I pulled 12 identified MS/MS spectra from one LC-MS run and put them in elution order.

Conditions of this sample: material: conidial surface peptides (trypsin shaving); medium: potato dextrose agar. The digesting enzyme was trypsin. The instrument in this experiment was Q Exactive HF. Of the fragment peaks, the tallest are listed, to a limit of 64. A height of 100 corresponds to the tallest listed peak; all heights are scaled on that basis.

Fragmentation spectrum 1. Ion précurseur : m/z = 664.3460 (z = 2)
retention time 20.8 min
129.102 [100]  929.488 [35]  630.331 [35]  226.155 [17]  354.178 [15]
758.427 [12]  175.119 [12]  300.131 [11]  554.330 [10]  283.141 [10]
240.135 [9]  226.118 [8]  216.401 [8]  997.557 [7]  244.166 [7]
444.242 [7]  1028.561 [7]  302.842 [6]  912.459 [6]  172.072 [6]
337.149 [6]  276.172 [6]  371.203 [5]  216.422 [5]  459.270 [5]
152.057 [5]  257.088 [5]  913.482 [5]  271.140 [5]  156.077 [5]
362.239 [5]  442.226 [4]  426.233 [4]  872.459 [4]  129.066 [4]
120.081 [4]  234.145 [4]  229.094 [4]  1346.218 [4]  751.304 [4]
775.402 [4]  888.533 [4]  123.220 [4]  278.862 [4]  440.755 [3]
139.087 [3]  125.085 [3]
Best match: AGNGVGNKGNANVR
Match confidence: near certain
Could also be: none close
PTMs: none
Elemental formula: C52H90N22O19
Monoisotopic mass: 1326.6753 Da
Cleavage: one end was not made by the enzyme
Fragment annotation:
  129.066 b2+
  175.119 y1+
  229.094 int. GNG
  271.140 int. NGV
  300.131 b4+
  371.203 y3-NH3+
  459.270 y4+
  630.331 y6+
  758.427 y7+
  912.459 y9-NH3+
  929.488 y9+
  1028.561 y10+

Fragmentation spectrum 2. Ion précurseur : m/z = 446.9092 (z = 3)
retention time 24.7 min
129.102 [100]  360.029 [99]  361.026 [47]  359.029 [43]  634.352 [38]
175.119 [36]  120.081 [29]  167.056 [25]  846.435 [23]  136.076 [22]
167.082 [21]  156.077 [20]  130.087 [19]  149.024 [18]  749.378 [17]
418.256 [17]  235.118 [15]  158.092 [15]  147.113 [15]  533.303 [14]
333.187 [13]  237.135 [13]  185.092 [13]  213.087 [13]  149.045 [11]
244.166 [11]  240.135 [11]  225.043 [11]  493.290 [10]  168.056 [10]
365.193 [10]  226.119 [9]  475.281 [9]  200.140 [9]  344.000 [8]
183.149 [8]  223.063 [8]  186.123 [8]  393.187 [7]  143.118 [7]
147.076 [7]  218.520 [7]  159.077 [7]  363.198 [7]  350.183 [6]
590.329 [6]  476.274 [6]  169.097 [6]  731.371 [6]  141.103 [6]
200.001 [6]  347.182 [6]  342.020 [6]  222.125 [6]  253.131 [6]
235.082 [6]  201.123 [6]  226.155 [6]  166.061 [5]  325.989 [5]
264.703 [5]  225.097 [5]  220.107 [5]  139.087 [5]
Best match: KQVHPDTGISTR
Match confidence: near certain
Could also be: none close
PTMs: none
Elemental formula: C56H95N19O19
Monoisotopic mass: 1337.7052 Da
Cleavage: one end was not made by the enzyme
Fragment annotation:
  120.081 b2-H2O++
  158.092 y1-NH3+
  175.119 y1+
  240.135 b2-NH3+
  363.198 y3+
  365.193 int. QVH
  475.281 b4-H2O+
  476.274 y4+
  493.290 b4+
  533.303 y5+
  590.329 b5+
  634.352 y6+
  731.371 y7-H2O+
  749.378 y7+
  846.435 y8+

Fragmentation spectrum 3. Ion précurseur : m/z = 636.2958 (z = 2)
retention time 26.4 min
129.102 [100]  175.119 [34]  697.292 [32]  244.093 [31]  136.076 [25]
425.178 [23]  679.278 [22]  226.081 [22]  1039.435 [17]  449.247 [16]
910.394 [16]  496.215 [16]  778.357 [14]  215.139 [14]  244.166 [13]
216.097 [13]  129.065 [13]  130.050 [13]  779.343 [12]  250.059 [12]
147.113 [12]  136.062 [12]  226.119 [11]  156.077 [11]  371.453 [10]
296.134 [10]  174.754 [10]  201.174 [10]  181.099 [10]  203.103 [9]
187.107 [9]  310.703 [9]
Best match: ASHEANSVNEIT
Match confidence: near certain
Could also be: none close
PTMs: none
Elemental formula: C51H82N16O22
Monoisotopic mass: 1270.5790 Da
Cleavage: one end was not made by the enzyme
Fragment annotation:
  215.139 y2-H2O+
  296.134 b3+
  425.178 b4+
  496.215 b5+
  679.278 b7-H2O+
  697.292 b7+
  778.357 b8-H2O+
  779.343 b8-NH3+
  910.394 b9+
  1039.435 b10+

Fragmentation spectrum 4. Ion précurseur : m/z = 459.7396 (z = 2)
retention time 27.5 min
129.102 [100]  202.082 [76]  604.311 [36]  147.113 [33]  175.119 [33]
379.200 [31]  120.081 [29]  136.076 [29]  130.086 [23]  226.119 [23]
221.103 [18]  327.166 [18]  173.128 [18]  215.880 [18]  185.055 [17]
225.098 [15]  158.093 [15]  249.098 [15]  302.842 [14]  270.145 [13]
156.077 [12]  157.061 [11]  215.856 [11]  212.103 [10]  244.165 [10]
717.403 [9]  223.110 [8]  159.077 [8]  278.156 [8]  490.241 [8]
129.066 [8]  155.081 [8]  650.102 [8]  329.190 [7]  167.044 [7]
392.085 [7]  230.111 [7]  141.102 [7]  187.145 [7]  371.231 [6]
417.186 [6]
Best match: SNLPQTMK
Match confidence: near certain
Could also be: none close
PTMs: none
Elemental formula: C38H67N11O13S
Monoisotopic mass: 917.4641 Da
Cleavage: one end was not made by the enzyme
Fragment annotation:
  129.102 y1-H2O+
  130.086 y1-NH3+
  147.113 y1+
  185.055 b2-NH3+
  202.082 b2+
  278.156 y2+
  327.166 int. PQT
  379.200 y3+
  490.241 y4-NH3+
  604.311 y5+
  717.403 y6+

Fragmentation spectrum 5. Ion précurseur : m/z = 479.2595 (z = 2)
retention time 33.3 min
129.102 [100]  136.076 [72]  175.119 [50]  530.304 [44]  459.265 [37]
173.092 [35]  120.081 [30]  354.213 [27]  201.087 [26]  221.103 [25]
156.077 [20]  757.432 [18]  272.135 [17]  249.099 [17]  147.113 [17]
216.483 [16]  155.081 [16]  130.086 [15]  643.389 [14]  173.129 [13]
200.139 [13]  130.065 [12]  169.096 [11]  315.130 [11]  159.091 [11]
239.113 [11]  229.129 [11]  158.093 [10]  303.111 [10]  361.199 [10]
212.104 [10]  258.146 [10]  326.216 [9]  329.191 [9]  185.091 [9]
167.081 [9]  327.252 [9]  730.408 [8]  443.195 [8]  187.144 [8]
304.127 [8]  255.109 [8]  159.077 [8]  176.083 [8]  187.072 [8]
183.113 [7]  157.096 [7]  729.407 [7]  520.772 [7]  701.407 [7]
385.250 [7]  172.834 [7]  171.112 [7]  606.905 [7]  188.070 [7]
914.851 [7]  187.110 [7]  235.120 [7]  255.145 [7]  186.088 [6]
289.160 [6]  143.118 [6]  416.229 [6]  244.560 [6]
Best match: AENLAGLNR
Match confidence: near certain
Could also be: none close
PTMs: none
Elemental formula: C39H68N14O14
Monoisotopic mass: 956.5039 Da
Cleavage: one end was not made by the enzyme
Fragment annotation:
  158.093 y1-NH3+
  173.092 a2+
  175.119 y1+
  201.087 b2+
  272.135 y2-NH3+
  289.160 y2+
  315.130 b3+
  459.265 y4+
  530.304 y5+
  643.389 y6+
  757.432 y7+

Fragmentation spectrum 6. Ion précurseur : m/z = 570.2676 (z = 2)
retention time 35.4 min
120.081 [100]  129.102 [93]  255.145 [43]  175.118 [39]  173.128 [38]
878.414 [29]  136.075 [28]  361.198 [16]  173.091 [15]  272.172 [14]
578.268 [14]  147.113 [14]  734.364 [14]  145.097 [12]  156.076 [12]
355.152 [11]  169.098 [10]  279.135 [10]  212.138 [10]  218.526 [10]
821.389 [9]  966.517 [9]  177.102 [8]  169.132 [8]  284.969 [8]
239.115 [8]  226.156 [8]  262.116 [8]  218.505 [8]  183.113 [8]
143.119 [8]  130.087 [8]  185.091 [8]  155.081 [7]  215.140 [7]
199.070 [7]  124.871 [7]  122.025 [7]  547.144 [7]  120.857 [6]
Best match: GGFGSGVQSGMR
Match confidence: very likely
Could also be: none close
PTMs: none
Elemental formula: C46H74N16O16S
Monoisotopic mass: 1138.5189 Da
Fragment annotation:
  120.081 immonium F
  175.118 y1+
  262.116 b3+
  578.268 y5+
  734.364 y7+
  821.389 y8+
  878.414 y9+

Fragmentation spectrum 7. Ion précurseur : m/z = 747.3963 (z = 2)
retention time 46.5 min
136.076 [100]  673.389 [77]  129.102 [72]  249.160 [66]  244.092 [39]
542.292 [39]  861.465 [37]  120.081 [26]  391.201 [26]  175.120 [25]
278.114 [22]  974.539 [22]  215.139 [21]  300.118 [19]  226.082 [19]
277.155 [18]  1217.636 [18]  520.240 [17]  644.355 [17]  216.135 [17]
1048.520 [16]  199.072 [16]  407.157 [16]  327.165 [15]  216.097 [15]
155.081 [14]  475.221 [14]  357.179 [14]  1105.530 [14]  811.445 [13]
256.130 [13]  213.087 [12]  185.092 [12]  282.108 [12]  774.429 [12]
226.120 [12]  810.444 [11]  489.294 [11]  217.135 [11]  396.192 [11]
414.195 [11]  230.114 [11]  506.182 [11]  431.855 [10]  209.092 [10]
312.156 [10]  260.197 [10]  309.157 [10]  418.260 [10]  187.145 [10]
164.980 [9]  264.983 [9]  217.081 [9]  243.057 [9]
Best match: LYNEISTPGTASKL
Match confidence: near certain
Could also be: none close
PTMs: none
Elemental formula: C66H108N16O23
Monoisotopic mass: 1492.7773 Da
Cleavage: one end was not made by the enzyme
Fragment annotation:
  136.076 immonium Y
  230.114 int. GTA
  249.160 a2+
  256.130 int. TPG
  260.197 y2+
  277.155 b2+
  327.165 int. PGTA
  357.179 int. NEI
  391.201 b3+
  407.157 int. YNE
  414.195 int. PGTAS
  418.260 y4+
  520.240 b4+
  542.292 int. PGTASK
  673.389 y7+
  774.429 y8+
  861.465 y9+
  974.539 y10+
  1217.636 y12+

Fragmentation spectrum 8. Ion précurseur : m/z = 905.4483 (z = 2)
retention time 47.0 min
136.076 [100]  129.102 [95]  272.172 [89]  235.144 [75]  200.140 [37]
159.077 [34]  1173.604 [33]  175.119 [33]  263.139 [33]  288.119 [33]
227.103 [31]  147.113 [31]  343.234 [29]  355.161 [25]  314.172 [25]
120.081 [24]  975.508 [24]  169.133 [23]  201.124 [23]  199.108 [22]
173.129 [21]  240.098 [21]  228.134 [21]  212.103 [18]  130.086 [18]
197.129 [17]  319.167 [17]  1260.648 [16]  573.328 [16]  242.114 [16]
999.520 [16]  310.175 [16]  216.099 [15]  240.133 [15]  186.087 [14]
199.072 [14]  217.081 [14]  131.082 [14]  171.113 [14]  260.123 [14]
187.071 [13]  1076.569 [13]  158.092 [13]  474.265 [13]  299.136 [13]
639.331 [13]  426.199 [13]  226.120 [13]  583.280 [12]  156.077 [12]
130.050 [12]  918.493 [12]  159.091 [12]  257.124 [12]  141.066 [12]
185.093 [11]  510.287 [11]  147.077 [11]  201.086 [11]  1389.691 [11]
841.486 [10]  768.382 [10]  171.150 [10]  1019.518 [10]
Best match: YVTGESPTGPFTTEPVK
Match confidence: near certain
Could also be: none close
PTMs: none
Elemental formula: C82H124N18O28
Monoisotopic mass: 1808.8832 Da
Cleavage: one end was not made by the enzyme
Fragment annotation:
  120.081 immonium F
  129.102 y1-H2O+
  130.086 y1-NH3+
  136.076 immonium Y
  147.113 y1+
  235.144 a2+
  263.139 b2+
  288.119 int. TGE
  343.234 y3+
  573.328 y5+
  918.493 y8+
  975.508 y9+
  1076.569 y10+
  1260.648 y12+
  1389.691 y13+

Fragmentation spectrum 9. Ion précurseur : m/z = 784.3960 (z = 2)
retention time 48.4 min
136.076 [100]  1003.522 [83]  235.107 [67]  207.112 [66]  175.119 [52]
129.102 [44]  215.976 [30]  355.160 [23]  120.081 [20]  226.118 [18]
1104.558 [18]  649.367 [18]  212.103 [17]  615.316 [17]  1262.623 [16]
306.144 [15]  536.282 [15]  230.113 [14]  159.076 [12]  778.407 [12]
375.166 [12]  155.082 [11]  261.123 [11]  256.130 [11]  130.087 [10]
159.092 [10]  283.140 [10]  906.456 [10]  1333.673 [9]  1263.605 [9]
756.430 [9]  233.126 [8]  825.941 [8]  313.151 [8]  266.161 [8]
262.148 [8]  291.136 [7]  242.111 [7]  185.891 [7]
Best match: YAASATPQEIFVDR
Match confidence: very likely
Could also be: none close
PTMs: none
Elemental formula: C70H106N18O23
Monoisotopic mass: 1566.7678 Da
Cleavage: one end was not made by the enzyme
Fragment annotation:
  120.081 immonium F
  136.076 immonium Y
  159.076 int. AS
  175.119 y1+
  207.112 a2+
  212.103 int. AAS-H2O
  226.118 int. PQ
  230.113 int. AAS
  235.107 b2+
  306.144 b3+
  355.160 int. PQE
  375.166 b4-H2O+
  536.282 y4+
  615.316 int. PQEIF
  649.367 y5+
  778.407 y6+
  906.456 y7+
  1003.522 y8+
  1104.558 y9+
  1262.623 y11+
  1333.673 y12+

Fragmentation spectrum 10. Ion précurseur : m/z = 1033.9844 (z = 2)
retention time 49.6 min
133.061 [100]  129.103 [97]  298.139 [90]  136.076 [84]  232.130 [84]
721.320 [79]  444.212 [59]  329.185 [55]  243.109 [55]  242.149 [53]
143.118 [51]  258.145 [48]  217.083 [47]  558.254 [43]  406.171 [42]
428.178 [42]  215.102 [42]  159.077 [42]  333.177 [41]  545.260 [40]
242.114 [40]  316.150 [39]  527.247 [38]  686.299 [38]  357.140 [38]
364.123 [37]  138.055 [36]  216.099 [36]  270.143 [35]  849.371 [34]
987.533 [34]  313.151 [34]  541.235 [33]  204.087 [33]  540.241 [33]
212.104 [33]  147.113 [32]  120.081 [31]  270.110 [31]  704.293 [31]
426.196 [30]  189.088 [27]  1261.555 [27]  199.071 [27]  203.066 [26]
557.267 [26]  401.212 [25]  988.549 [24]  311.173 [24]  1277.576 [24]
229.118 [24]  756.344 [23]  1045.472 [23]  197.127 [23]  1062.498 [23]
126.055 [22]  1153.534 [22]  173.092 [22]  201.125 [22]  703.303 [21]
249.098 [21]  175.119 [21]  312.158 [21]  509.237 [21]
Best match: DSLQNYQGGVSGAIDTASAVN
Match confidence: near certain
Could also be: none close
PTMs: none
Elemental formula: C85H135N25O35
Monoisotopic mass: 2065.9552 Da
Cleavage: one end was not made by the enzyme
Fragment annotation:
  133.061 y1+
  136.076 immonium Y
  203.066 b2+
  215.102 y2-NH3+
  216.099 int. SGA
  232.130 y2+
  242.149 int. GAI
  243.109 int. QGG
  258.145 int. SAV
  298.139 b3-H2O+
  311.173 int. SLQ-H2O
  316.150 b3+
  329.185 int. SLQ
  406.171 int. QNY
  426.196 b4-H2O+
  444.212 b4+
  540.241 b5-H2O+
  541.235 b5-NH3+
  545.260 y6-NH3+
  558.254 b5+
  703.303 b6-H2O+
  704.293 b6-NH3+
  721.320 b6+
  849.371 b7+
  1045.472 b10-NH3+
  1062.498 b10+
  1277.576 b13+

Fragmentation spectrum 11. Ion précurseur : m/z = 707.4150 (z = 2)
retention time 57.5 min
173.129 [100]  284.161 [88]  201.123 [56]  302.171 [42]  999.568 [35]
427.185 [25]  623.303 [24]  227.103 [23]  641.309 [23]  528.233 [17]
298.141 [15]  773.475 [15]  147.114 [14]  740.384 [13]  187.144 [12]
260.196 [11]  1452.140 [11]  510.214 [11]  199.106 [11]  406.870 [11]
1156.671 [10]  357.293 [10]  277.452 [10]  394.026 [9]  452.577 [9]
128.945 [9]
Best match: SLTLPEAETLVLK
Match confidence: near certain
Could also be: none close
PTMs: none
Elemental formula: C64H112N14O21
Monoisotopic mass: 1412.8126 Da
Fragment annotation:
  147.114 y1+
  173.129 a2+
  199.106 int. PE-CO
  201.123 b2+
  227.103 int. PE
  260.196 y2+
  284.161 b3-H2O+
  298.141 int. PEA
  302.171 b3+
  427.185 int. PEAE
  528.233 int. PEAET
  641.309 int. PEAETL
  773.475 y7+
  999.568 y9+

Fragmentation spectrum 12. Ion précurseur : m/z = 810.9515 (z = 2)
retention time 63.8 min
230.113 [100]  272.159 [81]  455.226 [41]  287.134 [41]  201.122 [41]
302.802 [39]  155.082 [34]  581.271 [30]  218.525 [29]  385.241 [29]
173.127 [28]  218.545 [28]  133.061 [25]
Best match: SLAIVGLDAIVNPAGPN
Match confidence: very likely
Could also be: none close
PTMs: none
Elemental formula: C72H121N19O23
Monoisotopic mass: 1619.8883 Da
Cleavage: one end was not made by the enzyme
Fragment annotation:
  133.061 y1+
  155.082 int. GP
  173.127 a2+
  201.122 b2+
  230.113 y2+
  272.159 b3+
  287.134 y3+
  385.241 b4+
  455.226 y5+